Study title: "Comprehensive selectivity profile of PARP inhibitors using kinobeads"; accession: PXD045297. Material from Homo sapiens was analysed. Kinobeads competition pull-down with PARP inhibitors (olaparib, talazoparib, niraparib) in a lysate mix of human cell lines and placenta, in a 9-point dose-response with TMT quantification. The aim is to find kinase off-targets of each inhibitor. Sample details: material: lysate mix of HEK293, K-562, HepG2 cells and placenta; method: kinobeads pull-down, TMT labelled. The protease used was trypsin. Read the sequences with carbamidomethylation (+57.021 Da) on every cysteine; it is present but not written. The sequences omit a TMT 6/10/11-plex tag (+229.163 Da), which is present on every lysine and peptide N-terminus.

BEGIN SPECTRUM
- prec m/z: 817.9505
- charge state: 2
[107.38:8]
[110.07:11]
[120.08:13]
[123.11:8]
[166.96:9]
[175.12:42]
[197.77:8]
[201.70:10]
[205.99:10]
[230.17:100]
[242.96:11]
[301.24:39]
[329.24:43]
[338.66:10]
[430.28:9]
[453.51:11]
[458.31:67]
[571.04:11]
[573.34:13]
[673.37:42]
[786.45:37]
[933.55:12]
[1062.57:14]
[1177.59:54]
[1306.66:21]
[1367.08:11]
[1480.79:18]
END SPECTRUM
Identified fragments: y1 +R (175.12) | y4 +IVA (458.31) | y5 +D (573.34) | y12 (1306.66) | b1 +V (329.24) | b2 +T (430.28) | b5 +GGE (673.37) | b6 +L (786.45) | b8 +FE (1062.57) | b9 +D (1177.59) | a1 (301.24) | imm(F) (120.08) | tag ion (230.17)
Sequence: VTGGELFEDIVAR [0.99]
Mods: only the fixed ones | Chemical formula: C70[13C]4H120N17[15N]O23 | Theoretical neutral mass: 1633.8878 Da | Precursor mass error: -0.8 ppm | Share of listed intensity explained: 77% | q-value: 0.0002 | Observed mass: 1633.886 Da